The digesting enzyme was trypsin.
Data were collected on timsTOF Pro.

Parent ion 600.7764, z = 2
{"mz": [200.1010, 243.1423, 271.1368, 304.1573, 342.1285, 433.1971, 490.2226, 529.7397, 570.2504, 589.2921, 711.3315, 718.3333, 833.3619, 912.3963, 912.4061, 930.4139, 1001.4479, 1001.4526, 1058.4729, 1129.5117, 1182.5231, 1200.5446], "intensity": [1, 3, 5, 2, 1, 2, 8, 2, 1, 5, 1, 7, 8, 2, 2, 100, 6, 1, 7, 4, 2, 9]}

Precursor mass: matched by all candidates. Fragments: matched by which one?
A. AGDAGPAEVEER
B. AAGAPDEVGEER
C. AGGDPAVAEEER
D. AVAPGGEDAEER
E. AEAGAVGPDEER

Pick B, AAGAPDEVGEER. Matched b and y fragment ions: 3 for A, 14 for B, 3 for C, 3 for D and 3 for E.

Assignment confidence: near certain
Fragment assignments: 304.1573 y2, 433.1971 y3, 490.2226 y4, 589.2921 y5, 718.3333 y6, 833.3619 y7, 930.4139 y8, 1001.4526 y9, 1058.4729 y10, 529.7397 y10 2+, 1129.5117 y11, 200.1010 b3, 271.1368 b4, 711.3315 b8, 912.4061 y8-H2O, 243.1423 a4, 1200.5446 precursor, 342.1285 internal-PDE